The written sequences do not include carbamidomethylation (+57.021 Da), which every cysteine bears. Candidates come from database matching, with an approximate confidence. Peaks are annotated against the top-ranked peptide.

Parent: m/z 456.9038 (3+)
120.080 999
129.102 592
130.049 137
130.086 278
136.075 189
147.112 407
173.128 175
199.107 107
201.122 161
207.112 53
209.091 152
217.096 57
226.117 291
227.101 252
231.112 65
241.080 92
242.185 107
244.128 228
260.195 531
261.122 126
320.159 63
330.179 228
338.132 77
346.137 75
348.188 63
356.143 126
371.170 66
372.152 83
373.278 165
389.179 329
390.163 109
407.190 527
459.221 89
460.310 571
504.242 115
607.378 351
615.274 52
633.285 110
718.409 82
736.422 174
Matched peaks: y1 +K at 147.112, y2 +L at 260.195, y3 +L at 373.278, y4 +S at 460.310, y5 +F at 607.378, y6 +E at 736.422, b2 +DK at 244.128, b3 +Y at 407.190, b4 +P at 504.242, b5 +E at 633.285, y1-H2O at 129.102, y1-NH3 at 130.086, y2-H2O at 242.185, y6-H2O at 718.409, b2-H2O at 226.117, b2-NH3 at 227.101, b3-H2O at 389.179, b3-NH3 at 390.163, b5-H2O at 615.274, int(SL-CO) at 173.128, int(SL) at 201.122, int(YP) at 261.122, int(FSL-H2O) at 330.179, int(PEE-H2O) at 338.132, int(FSL) at 348.188, int(PEE) at 356.143, imm. F at 120.080, imm. Y at 136.075
Best hit: DKYPEEFSLLK
How sure: 0.99
Mods: none | Precursor mass error: -5.6 ppm | Share of listed intensity explained: 88% | Bonds covered: 9 of 10 | From protein: Spermatogenesis-associated serine-rich protein 1 (SPATS1, Q496A3) | Neutral mass: 1367.690 Da | Order taken from the database: D1-K2

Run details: The sample comes from Homo sapiens. Peptides were produced with trypsin as the protease. Peptides were fragmented with HCD.